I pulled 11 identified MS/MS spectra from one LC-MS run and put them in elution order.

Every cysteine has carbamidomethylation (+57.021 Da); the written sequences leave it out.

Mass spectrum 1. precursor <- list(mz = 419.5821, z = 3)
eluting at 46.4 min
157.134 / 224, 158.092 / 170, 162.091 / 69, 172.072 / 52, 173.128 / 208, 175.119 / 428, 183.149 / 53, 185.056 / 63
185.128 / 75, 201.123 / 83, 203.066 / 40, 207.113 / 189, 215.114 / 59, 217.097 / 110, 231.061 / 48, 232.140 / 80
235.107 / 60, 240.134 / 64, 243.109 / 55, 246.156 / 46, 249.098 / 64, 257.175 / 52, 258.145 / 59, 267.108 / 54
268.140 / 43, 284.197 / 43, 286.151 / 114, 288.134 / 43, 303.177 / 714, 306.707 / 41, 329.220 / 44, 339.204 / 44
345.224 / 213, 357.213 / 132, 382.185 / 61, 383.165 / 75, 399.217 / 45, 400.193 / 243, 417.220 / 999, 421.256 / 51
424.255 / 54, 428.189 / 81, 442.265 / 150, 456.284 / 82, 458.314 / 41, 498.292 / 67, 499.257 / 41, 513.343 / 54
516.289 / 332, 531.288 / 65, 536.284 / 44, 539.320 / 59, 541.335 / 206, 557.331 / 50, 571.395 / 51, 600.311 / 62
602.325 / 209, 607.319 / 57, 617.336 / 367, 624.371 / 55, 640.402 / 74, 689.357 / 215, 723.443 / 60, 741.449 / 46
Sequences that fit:
1) AIKEVVTVNGAR, very high, 99%
Ions assigned: 157.134: a_2, 158.092: y_1-NH3, 172.072: int NG, 173.128: int VT-CO, 175.119: y_1, 185.128: b_2, 201.123: int VT, 240.134: int KE-H2O, 243.109: int NGA, 246.156: y_2, 258.145: int KE, 286.151: y_3-NH3, 303.177: y_3, 339.204: int KEV-H2O, 357.213: int KEV, 400.193: y_4-NH3, 417.220: y_4, 424.255: b_4-H2O, 442.265: b_4, 456.284: int KEVV, 499.257: y_5-NH3, 513.343: a_5, 516.289: y_5, 541.335: b_5, 600.311: y_6-NH3, 617.336: y_6, 640.402: b_6, 723.443: b_7-H2O, 741.449: b_7

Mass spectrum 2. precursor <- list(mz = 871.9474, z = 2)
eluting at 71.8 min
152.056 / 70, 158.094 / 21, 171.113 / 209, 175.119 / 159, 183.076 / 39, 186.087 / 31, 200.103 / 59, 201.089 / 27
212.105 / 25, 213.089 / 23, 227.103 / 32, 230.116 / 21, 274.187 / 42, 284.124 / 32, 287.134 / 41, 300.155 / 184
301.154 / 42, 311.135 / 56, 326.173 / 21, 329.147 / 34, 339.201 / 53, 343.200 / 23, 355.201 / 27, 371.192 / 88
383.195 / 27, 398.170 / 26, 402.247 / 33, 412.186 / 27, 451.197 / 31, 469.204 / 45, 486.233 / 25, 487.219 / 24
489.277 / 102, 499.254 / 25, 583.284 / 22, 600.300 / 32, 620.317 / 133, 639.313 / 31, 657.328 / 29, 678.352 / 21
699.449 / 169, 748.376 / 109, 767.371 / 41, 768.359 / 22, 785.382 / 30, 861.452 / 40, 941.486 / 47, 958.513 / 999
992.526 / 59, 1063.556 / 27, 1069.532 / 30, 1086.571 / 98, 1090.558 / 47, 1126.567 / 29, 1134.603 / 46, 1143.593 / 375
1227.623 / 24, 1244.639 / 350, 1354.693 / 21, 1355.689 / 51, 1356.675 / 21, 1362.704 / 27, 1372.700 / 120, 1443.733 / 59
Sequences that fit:
1) GIEAQTGQPLQMSQVR, very high, 99%
Ions assigned: 158.094: y_1-NH3, 171.113: b_2, 175.119: y_1, 183.076: int EA-H2O, 186.087: int GQ, 200.103: int AQ, 201.089: int EA, 274.187: y_2, 287.134: int QTG, 300.155: b_3, 311.135: int EAQ-H2O, 329.147: int EAQ, 339.201: int QPL, 343.200: a_4, 371.192: b_4, 402.247: y_3, 489.277: y_4, 499.254: b_5, 600.300: b_6, 620.317: y_5, 639.313: b_7-H2O, 748.376: y_6, 767.371: b_8-H2O, 785.382: b_8, 861.452: y_7, 941.486: y_8-NH3, 958.513: y_8, 1086.571: y_9, 1126.567: y_10-NH3, 1143.593: y_10, 1227.623: y_11-NH3, 1244.639: y_11, 1354.693: y_12-H2O, 1372.700: y_12, 1443.733: y_13

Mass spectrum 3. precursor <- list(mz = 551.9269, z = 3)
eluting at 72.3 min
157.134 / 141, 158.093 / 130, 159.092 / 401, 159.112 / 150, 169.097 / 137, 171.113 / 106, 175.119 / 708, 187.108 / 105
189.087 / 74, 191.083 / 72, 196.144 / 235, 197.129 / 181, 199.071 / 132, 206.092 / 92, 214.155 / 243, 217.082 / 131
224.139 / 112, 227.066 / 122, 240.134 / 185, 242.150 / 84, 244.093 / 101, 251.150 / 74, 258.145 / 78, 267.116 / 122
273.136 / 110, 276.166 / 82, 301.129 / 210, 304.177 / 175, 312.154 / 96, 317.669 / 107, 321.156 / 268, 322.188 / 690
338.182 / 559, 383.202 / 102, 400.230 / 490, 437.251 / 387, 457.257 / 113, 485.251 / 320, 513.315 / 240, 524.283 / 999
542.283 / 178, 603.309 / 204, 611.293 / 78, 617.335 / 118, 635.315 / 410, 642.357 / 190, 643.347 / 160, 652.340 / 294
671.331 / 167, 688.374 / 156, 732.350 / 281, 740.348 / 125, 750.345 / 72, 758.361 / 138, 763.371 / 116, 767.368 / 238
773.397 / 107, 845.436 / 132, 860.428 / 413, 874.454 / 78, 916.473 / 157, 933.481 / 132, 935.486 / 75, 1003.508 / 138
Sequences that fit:
1) ALHYWSEDQSVYR, very high, 99%
Ions assigned: 157.134: a_2, 158.093: y_1-NH3, 159.092: imm W, 159.112: int SV-CO, 169.097: int SV-H2O, 175.119: y_1, 187.108: int SV, 189.087: int SE-CO, 199.071: int SE-H2O, 217.082: int SE, 244.093: int DQ, 251.150: int LH, 273.136: int HY-CO, 301.129: int HY, 304.177: b_3-H2O, 317.669: y_5-H2O++, 321.156: y_2-NH3, 322.188: b_3, 338.182: y_2, 437.251: y_3, 457.257: a_4, 485.251: b_4, 524.283: y_4, 635.315: y_5-NH3, 652.340: y_5, 671.331: b_5, 740.348: b_6-H2O, 750.345: y_6-NH3, 758.361: b_6, 767.368: y_6

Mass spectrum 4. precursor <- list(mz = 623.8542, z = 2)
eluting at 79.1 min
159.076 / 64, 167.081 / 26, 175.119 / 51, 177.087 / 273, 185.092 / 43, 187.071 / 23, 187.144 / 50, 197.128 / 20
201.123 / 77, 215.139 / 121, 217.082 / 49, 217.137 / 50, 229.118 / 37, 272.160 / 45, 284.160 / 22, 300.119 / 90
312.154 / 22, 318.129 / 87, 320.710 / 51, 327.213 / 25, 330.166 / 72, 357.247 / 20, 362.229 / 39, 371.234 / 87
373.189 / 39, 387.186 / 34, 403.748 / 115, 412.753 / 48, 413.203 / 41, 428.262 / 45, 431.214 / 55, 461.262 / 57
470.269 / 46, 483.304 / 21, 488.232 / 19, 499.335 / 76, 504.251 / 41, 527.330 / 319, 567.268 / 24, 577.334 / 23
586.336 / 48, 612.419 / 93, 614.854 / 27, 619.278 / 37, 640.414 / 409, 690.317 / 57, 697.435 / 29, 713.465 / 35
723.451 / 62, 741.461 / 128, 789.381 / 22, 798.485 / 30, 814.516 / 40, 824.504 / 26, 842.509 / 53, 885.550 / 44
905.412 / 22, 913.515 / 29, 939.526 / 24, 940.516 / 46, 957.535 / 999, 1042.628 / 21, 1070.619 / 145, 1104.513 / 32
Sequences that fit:
1) RAVTVLTTDLTG, very high, 99%
Ions assigned: 159.076: y_2-H2O, 177.087: y_2, 187.144: int LT-CO, 197.128: int LT-H2O, 201.123: int VT, 215.139: int LT, 217.082: int TD, 229.118: int DL, 272.160: y_3-H2O, 300.119: int TTD-H2O, 312.154: int TDL-H2O, 318.129: int TTD, 320.710: b_6++, 327.213: b_3, 330.166: int TDL, 362.229: b_7-H2O++, 371.234: b_7++, 387.186: y_4-H2O, 412.753: b_8-H2O++, 428.262: b_4, 431.214: int LTTD, 470.269: b_9-H2O++, 488.232: y_5-H2O, 499.335: a_5, 527.330: b_5, 577.334: b_11-H2O++, 586.336: b_11++, 612.419: a_6, 640.414: b_6, 713.465: a_7, 723.451: b_7-H2O, 741.461: b_7, 814.516: a_8, 824.504: b_8-H2O, 842.509: b_8, 939.526: b_9-H2O, 940.516: b_9-NH3, 957.535: b_9, 1042.628: a_10, 1070.619: b_10

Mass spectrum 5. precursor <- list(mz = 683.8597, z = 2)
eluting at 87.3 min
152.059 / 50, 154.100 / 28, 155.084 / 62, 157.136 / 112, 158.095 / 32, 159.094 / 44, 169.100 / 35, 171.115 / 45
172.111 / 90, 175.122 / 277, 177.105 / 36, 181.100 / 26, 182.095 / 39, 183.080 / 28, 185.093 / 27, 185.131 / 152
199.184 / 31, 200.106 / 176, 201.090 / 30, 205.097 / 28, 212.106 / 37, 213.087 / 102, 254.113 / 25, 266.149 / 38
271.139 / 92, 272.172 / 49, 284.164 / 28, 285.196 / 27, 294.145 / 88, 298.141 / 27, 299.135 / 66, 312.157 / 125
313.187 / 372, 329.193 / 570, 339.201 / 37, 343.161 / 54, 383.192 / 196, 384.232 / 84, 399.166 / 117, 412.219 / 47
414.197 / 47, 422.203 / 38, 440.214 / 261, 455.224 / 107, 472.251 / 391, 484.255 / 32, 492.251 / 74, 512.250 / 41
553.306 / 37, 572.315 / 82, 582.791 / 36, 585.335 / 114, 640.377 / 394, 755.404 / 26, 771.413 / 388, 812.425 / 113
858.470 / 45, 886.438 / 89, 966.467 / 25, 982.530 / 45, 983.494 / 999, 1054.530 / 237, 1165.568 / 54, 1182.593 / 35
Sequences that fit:
1) LAQAPDWLPAER, very high, 99%
Ions assigned: 157.136: a_2, 158.095: y_1-NH3, 159.094: imm W, 175.122: y_1, 185.093: int PD-CO, 185.131: b_2, 213.087: int PD, 271.139: int AQA, 298.141: int PAE, 313.187: b_3, 399.166: int PDW, 455.224: y_4-NH3, 472.251: y_4, 492.251: y_8++, 512.250: int PDWL, 582.791: y_10-H2O++, 585.335: y_5, 771.413: y_6, 886.438: y_7, 966.467: y_8-NH3, 983.494: y_8, 1054.530: y_9, 1165.568: y_10-NH3, 1182.593: y_10

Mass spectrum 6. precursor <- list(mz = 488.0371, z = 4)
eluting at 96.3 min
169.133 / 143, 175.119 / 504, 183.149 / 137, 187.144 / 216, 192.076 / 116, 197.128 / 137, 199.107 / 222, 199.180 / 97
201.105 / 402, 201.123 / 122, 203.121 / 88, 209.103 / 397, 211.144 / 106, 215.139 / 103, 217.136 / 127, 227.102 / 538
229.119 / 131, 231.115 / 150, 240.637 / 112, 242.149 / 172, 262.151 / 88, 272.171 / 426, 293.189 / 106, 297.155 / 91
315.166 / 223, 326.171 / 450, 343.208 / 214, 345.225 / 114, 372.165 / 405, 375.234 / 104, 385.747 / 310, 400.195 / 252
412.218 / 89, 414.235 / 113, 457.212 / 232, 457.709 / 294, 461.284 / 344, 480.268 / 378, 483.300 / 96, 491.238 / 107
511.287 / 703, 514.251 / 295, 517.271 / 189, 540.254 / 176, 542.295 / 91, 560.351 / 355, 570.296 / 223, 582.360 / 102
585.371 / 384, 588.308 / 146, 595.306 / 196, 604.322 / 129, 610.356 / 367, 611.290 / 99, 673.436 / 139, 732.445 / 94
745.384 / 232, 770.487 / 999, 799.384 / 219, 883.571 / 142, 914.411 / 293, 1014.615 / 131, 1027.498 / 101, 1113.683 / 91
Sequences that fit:
1) KGEPVVPEVMIPLVSAKR, very high, 99%
Ions assigned: 175.119: y_1, 297.155: b_3-H2O, 315.166: b_3, 326.171: int EPV, 385.747: y_7++, 412.218: b_4, 457.212: int PEVM, 461.284: y_4, 511.287: b_5, 560.351: y_5, 570.296: int PEVMI, 582.360: a_6, 610.356: b_6, 673.436: y_6, 770.487: y_7, 883.571: y_8, 1014.615: y_9, 1113.683: y_10
Another precursor seems to contribute: AHYPAATTLLDGFDHAPR (4+, m/z 489.00): 209.103: b_2, 272.171: y_2, 343.208: y_3, 372.165: b_3, 480.268: y_4, 540.254: b_5, 611.290: b_6, 799.384: y_7, 914.411: y_8, 1027.498: y_9

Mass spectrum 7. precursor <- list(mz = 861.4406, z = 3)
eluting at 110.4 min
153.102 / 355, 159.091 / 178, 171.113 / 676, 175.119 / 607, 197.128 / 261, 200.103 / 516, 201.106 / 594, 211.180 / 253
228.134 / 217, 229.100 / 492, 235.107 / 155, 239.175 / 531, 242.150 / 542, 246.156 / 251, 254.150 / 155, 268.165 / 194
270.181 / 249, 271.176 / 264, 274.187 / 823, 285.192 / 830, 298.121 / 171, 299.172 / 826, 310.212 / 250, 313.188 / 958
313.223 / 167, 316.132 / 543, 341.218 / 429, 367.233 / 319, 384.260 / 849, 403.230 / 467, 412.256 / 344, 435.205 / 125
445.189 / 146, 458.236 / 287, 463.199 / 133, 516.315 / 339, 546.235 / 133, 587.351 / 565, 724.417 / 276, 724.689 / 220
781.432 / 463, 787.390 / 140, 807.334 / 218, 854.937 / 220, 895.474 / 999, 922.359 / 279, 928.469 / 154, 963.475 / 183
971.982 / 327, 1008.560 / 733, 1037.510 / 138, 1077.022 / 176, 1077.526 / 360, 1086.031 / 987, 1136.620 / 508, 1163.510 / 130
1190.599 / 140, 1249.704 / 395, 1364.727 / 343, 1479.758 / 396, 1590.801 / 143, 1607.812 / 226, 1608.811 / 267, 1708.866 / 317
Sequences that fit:
1) VAAGLPMSFTQDDLQINGHAIEVR, very high, 99%
Ions assigned: 153.102: b_2-H2O, 171.113: b_2, 175.119: y_1, 200.103: int AAG, 201.106: int PM-CO, 228.134: int IN, 229.100: int PM, 235.107: int SF, 242.150: b_3, 268.165: int GLP, 271.176: a_4, 274.187: y_2, 298.121: int PMS-H2O, 299.172: b_4, 313.188: int AAGL, 316.132: int PMS, 384.260: a_5, 403.230: y_3, 412.256: b_5, 463.199: int PMSF, 516.315: y_4, 587.351: y_5, 724.417: y_6, 781.432: y_7, 854.937: y_15++, 895.474: y_8, 928.469: y_16++, 963.475: y_17-NH3++, 971.982: y_17++, 1008.560: y_9, 1037.510: y_18++, 1077.022: y_19-H2O++, 1077.526: y_19-NH3++, 1086.031: y_19++, 1136.620: y_10, 1249.704: y_11, 1364.727: y_12, 1479.758: y_13, 1590.801: y_14-NH3, 1607.812: y_14, 1608.811: y_14 13C, 1708.866: y_15

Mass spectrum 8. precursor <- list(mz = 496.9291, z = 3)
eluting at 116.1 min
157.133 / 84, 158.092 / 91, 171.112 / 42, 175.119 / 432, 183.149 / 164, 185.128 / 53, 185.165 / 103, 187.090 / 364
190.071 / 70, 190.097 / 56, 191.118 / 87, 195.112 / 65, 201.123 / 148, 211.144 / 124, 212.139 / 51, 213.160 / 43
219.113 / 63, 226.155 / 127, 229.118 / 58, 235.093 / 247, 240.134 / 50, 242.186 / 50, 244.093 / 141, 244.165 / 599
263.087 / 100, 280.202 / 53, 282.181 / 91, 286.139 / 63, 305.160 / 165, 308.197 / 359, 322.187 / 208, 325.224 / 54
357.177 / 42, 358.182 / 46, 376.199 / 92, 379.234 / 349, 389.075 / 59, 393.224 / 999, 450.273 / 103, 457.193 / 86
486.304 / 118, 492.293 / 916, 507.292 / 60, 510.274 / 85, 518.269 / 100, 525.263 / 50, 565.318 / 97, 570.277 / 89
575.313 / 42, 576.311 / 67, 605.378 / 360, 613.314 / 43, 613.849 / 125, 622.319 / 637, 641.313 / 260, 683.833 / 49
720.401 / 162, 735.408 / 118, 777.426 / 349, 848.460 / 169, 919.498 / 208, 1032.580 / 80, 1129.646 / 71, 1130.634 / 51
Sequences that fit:
1) MMPPLAAGDLVAFR, very high, 99%
Ions assigned: 157.133: int LA-CO, 158.092: y_1-NH3, 171.112: int VA, 175.119: y_1, 183.149: int PL-CO, 185.128: int LA, 185.165: int LV-CO, 191.118: int AF-CO, 195.112: int PP, 201.123: int DL-CO, 211.144: int PL, 213.160: int LV, 219.113: int AF, 229.118: int DL, 235.093: a_2, 244.093: int AGD, 263.087: b_2, 282.181: int PLA, 286.139: int GDL, 305.160: y_2-NH3, 308.197: int PPL, 322.187: y_2, 357.177: int AGDL, 376.199: y_3-NH3, 379.234: int PPLA, 393.224: y_3, 450.273: int PPLAA, 457.193: b_4, 492.293: y_4, 507.292: int PPLAAG, 525.263: int PLAAGD, 565.318: y_11++, 570.277: b_5, 605.378: y_5, 613.849: y_12++, 641.313: b_6, 720.401: y_6, 777.426: y_7, 848.460: y_8, 919.498: y_9, 1032.580: y_10

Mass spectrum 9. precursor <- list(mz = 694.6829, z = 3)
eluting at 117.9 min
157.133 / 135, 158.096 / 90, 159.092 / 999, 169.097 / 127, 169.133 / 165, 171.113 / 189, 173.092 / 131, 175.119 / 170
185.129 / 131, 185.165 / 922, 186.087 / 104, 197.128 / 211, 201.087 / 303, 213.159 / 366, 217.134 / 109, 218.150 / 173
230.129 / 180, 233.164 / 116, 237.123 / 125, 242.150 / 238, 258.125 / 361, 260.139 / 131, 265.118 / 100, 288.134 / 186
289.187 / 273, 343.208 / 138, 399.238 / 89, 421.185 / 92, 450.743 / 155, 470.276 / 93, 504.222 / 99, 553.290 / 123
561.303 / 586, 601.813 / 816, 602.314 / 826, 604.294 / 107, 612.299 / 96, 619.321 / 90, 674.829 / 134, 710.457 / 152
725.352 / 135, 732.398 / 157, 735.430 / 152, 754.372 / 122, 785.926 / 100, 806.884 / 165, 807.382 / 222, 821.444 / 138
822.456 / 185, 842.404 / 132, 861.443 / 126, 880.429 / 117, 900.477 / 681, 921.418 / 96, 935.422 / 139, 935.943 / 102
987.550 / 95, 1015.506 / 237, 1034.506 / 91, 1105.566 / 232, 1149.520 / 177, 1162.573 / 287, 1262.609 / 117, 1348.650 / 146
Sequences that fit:
1) IVWAYTWFDPAKEADAAK, very high, 99%
Ions assigned: 159.092: imm W, 185.165: a_2, 213.159: b_2, 218.150: y_2, 289.187: y_3, 399.238: b_3, 421.185: int WAY, 450.743: y_9++, 470.276: b_4, 604.294: y_6, 612.299: int PAKEAD, 674.829: y_12++, 725.352: y_13++, 806.884: y_14++, 807.382: y_14++ 13C, 842.404: y_15++, 900.477: y_9, 1015.506: y_10, 1162.573: y_11, 1348.650: y_12

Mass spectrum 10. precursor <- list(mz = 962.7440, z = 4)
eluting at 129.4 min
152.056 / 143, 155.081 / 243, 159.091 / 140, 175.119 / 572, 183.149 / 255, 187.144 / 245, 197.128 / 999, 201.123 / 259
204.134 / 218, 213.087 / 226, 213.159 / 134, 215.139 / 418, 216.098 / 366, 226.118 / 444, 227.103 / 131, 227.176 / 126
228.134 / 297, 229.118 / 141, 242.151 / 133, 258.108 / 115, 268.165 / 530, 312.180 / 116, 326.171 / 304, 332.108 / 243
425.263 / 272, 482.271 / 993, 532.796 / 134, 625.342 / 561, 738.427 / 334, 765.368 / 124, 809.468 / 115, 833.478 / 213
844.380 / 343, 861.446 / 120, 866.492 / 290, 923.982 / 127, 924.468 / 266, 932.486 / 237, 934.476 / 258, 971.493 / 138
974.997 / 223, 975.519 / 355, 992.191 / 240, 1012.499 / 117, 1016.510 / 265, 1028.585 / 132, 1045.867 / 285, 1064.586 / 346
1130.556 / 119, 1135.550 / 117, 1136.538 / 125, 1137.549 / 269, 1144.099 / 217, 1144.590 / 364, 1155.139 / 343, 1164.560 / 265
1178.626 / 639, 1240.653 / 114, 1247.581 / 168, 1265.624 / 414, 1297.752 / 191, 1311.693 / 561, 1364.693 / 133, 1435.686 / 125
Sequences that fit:
1) LTAPLDEM(+15.99)EIKPSPQFIDALTDDLNTPGAIAELHR, high, 90%
Ions assigned: 175.119: y_1, 187.144: a_2, 197.128: b_2-H2O, 215.139: b_2, 226.118: int PGA, 242.151: int GAI, 268.165: b_3-H2O, 312.180: y_2, 326.171: int PLD, 332.108: int TDD, 425.263: y_3, 482.271: y_9++, 532.796: y_10++, 625.342: y_5, 738.427: y_6, 809.468: y_7, 866.492: y_8, 934.476: y_34++++, 1012.499: b_18-H2O++, 1064.586: y_10, 1178.626: y_11

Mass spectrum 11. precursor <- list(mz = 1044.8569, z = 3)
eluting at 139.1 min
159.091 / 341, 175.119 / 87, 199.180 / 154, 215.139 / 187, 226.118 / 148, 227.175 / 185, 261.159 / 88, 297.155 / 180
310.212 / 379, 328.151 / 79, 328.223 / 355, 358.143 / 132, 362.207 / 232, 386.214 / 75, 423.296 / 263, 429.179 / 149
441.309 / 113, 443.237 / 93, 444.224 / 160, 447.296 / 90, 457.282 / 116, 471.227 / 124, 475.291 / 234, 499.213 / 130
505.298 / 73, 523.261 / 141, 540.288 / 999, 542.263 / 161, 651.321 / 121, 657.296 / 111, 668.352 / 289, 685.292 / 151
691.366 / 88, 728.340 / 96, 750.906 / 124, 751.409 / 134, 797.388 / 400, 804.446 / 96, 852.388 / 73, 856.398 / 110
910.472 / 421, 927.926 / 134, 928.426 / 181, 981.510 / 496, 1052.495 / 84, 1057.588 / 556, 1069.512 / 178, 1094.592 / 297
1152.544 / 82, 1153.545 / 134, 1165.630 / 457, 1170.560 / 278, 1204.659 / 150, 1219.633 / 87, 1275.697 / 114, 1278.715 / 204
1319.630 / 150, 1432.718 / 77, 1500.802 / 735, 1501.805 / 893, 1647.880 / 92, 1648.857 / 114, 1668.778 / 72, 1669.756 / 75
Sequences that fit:
1) APMEIWQNVTPETGNWLALALEQPGPNR, very high, 99%
Ions assigned: 159.091: imm W, 175.119: y_1, 226.118: int QP, 328.151: int TPE, 358.143: int PME, 386.214: y_3, 429.179: b_4, 443.237: y_4, 471.227: int PMEI, 499.213: int PETGN, 523.261: y_5-NH3, 540.288: y_5, 542.263: b_5, 651.321: y_6-NH3, 668.352: y_6, 685.292: int PETGNW, 728.340: b_6, 797.388: y_7, 856.398: b_7, 910.472: y_8, 981.510: y_9, 1052.495: b_9-NH3, 1069.512: b_9, 1094.592: y_10, 1152.544: b_10-H2O, 1165.630: y_11, 1170.560: b_10, 1278.715: y_12, 1668.778: b_15
Another precursor seems to contribute: IITLFPQAFPGVLGESLTGK (2+, m/z 1044.59): 227.175: b_2, 328.223: b_3, 441.309: b_4, 505.298: y_5, 691.366: y_7, 804.446: y_8, 1057.588: y_11, 1204.659: y_12, 1275.697: y_13, 1500.802: y_15, 1647.880: y_16

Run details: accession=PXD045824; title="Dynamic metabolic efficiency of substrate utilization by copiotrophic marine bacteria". Species in the dataset: Alteromonas macleodii and Ruegeria pomeroyi DSS-3. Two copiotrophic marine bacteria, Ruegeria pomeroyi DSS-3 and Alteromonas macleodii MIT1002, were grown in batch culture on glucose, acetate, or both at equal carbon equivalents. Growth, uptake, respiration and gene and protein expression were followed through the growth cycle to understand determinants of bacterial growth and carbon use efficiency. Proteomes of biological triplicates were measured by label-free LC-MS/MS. Experimental condition: strain: DSS-3; material: cells; medium: glucose + acetate. Proteolysis: trypsin. The instrument used was Orbitrap Fusion.